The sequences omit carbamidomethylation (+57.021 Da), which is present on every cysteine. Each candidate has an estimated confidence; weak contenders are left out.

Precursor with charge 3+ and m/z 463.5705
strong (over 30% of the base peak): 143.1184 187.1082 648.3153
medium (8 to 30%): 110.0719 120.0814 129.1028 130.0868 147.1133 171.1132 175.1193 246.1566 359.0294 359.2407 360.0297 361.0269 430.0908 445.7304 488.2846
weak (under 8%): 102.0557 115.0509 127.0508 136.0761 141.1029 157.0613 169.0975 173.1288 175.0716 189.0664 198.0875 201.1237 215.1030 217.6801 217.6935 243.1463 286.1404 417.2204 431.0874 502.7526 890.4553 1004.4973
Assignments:
m/z 175.1193: y1
m/z 246.1566: y2
m/z 359.2407: y3
m/z 488.2846: y4
m/z 648.3153: y5
m/z 890.4553: y6
m/z 445.7304: y6^2+
m/z 1004.4973: y7
m/z 502.7526: y7^2+
m/z 171.1132: b2
m/z 286.1404: b3
m/z 143.1184: a2
m/z 187.1082: internal DV-CO
m/z 215.1030: internal DV
m/z 102.0557: immonium E
Peptide: GLDVNK(+114.04)CEIAR
Match confidence: confident
Other candidates: nothing close
Mods: a diglycine remnant of ubiquitin on K6 | Elemental formula: C56H97N19O20S | Mass error: +1.3 ppm | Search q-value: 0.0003 | Source protein: Coronin-1C (CORO1C, Q9ULV4) | Observed mass: 1387.690 Da

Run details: In terms of species, the sample is from Homo sapiens. Conditions of this sample: strain: U2OS; material: cells; treatment: MG132 (proteasome inhibitor); dose: 10 µM; time: 4 h; medium: DMEM with 10% fetal bovine serum; extract: diGly (K-ε-GG) antibody enrichment; fraction: pool P2. Cleavage enzyme: trypsin. MS/MS on Q Exactive, fragmentation by HCD.